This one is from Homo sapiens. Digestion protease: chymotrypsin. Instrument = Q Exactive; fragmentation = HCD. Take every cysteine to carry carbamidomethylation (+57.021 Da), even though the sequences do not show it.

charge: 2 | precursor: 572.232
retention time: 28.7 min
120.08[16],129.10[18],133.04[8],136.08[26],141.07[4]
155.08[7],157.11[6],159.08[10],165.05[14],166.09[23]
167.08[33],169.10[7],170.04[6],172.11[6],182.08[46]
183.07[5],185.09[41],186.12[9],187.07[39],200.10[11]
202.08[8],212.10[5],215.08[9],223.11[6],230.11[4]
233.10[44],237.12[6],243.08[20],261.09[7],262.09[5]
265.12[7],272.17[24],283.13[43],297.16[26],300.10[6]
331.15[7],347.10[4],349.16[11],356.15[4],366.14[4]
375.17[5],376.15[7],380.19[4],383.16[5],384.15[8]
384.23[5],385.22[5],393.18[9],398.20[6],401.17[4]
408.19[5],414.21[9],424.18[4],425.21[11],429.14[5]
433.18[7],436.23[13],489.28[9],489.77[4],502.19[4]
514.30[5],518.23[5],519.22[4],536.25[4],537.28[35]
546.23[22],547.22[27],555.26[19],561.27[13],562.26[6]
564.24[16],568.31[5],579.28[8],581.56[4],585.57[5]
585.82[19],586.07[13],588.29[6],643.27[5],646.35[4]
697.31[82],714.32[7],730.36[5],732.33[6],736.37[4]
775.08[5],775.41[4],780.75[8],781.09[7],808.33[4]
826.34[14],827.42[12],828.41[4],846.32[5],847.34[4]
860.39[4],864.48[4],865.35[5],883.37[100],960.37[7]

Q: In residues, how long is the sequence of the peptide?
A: Residues: 10.

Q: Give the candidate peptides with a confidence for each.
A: {"EMGECTRGGF": "very high"}

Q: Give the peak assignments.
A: 166.09 y1, 223.11 y2, 436.23 y4, 537.28 y5, 697.31 y6, 349.16 y6 2+, 826.34 y7, 883.37 y8, 261.09 b2, 433.18 y8-H2O 2+, 243.08 b2-H2O, 300.10 b3-H2O, 429.14 b4-H2O, 846.32 b7-H2O, 960.37 b9-H2O, 233.10 a2, 347.10 int(GEC), 120.08 imm F, 133.04 imm C(cam)
Likely co-fragmented peptide: QASNYPAQTY/2 at m/z 571.76, with 182.08 y1, 200.10 b2, 283.13 y2, 564.24 b5, 579.28 y5, 732.33 b7, 860.39 b8